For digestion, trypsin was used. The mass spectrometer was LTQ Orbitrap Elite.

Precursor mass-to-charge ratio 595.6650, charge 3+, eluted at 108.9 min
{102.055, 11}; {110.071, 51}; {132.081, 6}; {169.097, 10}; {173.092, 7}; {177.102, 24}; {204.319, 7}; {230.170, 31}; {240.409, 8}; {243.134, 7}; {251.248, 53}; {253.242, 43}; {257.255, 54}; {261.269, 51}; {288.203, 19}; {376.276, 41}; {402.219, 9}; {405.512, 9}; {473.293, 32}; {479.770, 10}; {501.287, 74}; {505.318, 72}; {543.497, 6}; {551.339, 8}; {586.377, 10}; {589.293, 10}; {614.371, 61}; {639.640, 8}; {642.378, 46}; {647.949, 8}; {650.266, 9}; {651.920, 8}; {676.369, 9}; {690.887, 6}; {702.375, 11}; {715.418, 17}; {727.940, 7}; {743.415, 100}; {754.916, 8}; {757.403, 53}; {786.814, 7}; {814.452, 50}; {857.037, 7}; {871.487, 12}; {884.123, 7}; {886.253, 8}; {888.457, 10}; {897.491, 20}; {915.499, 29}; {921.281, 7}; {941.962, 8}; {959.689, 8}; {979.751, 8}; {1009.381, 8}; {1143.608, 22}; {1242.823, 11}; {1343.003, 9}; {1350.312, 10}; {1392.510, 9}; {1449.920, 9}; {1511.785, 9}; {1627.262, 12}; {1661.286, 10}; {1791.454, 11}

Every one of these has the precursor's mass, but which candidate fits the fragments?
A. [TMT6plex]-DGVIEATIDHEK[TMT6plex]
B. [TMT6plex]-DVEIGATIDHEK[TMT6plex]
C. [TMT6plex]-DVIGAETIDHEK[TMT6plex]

[TMT6plex]-DGVIEATIDHEK[TMT6plex], candidate A. Looking at matched b and y ions, we get 11 for A, 8 for B and 8 for C.

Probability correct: 0.99
Peak annotations: 743.415 = b_5; 501.287 = b_3; 505.318 = y_2; 614.371 = b_4; 757.403 = y_4; 110.071 = H immonium; 814.452 = b_6; 642.378 = y_3; 376.276 = y_1; 473.293 = a_3; 230.170 = cleaved tag; 915.499 = b_7; 1143.608 = b_9; 897.491 = b_7-H2O; 715.418 = a_5; 102.055 = E immonium; 586.377 = a_4; 402.219 = b_2; 243.134 = IE internal; 173.092 = AT internal